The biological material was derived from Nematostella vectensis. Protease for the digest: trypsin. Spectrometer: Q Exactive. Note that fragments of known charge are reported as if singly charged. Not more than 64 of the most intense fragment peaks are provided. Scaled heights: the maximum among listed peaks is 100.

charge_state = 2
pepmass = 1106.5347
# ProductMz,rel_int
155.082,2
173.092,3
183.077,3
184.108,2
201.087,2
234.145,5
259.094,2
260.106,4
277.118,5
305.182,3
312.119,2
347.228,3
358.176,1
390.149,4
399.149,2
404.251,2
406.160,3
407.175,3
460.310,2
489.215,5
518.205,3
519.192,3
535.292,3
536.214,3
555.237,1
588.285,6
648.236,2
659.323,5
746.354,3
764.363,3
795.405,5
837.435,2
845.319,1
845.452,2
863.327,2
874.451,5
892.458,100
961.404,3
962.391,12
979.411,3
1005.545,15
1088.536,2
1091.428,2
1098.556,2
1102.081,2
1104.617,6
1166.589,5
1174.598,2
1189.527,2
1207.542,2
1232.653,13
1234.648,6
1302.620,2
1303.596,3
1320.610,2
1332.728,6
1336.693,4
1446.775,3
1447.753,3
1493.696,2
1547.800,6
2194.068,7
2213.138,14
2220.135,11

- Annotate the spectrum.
  y2 at 234.145 | internal EE at 259.094 | b2 at 260.106 | internal FE at 277.118 | y3 at 305.182 | internal PPY at 358.176 | b3-NH3 at 390.149 | y4 at 404.251 | internal FEE at 406.160 | b3 at 407.175 | internal PPYM at 489.215 | b4-H2O at 518.205 | b4-NH3 at 519.192 | y5 at 535.292 | b4 at 536.214 | internal PPYMV at 588.285 | b5-NH3 at 648.236 | internal PPYMVA at 659.323 | y7 at 795.405 | b7-NH3 at 863.327 | y8-H2O at 874.451 | y8 at 892.458 | b8-H2O at 961.404 | b8-NH3 at 962.391 | b8 at 979.411 | y9 at 1005.545 | b9-NH3 at 1091.428 | y10 at 1104.617 | b10-H2O at 1189.527 | b10 at 1207.542 | b11-H2O at 1302.620 | b11-NH3 at 1303.596 | b11 at 1320.610 | y12 at 1332.728 | y13 at 1446.775 | y14 at 1547.800

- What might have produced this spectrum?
  QMFEETNVEVIPPYMVASK (confidence 99%)

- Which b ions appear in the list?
  b2, b3, b4, b8, b10 and b11.